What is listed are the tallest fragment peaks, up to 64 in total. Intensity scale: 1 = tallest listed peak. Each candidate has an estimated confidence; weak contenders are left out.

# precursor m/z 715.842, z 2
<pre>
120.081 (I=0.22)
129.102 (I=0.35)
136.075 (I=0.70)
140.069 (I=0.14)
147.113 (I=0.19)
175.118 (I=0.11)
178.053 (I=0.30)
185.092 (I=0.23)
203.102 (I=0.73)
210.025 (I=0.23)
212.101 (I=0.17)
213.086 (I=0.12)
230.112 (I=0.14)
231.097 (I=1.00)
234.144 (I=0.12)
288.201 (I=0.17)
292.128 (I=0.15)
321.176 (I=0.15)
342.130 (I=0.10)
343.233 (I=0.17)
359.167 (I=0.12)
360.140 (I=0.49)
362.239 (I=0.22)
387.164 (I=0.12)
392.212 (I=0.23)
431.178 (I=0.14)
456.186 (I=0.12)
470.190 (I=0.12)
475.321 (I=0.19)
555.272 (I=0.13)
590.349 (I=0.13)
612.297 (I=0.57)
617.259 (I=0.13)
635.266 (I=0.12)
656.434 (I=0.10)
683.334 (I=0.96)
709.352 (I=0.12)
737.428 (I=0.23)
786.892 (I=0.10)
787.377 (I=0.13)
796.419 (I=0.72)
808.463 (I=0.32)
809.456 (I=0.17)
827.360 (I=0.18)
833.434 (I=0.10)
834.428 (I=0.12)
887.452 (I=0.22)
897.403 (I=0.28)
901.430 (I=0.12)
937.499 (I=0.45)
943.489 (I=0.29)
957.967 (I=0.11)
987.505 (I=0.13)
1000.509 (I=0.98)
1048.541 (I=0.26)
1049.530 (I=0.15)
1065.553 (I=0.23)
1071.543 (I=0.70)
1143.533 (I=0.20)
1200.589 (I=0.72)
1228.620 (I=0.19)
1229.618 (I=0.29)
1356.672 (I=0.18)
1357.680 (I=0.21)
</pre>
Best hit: TEEAGFIAGYASSK (confident)
Formula: C63H95N15O23; Matched intensity: 59%; Neutral mass: 1429.669 Da
Fragment ions: [(231.097, "b2"), (1000.509, "y10"), (683.334, "y7"), (203.102, "a2"), (1200.589, "y12"), (796.419, "y8"), (136.075, "imm(Y)"), (1071.543, "y11"), (612.297, "y6"), (360.140, "b3"), (129.102, "y1-H2O"), (943.489, "y9"), (392.212, "y4"), (120.081, "imm(F)"), (147.113, "y1"), (321.176, "y3"), (292.128, "internal-AGY"), (431.178, "b4"), (555.272, "y5"), (617.259, "b6-H2O"), (635.266, "b6"), (234.144, "y2"), (470.190, "b5-H2O"), (213.086, "b2-H2O"), (342.130, "b3-H2O")]

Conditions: Peptides were generated by digestion with trypsin. Spectra from LTQ Orbitrap Elite, fragmentation method HCD.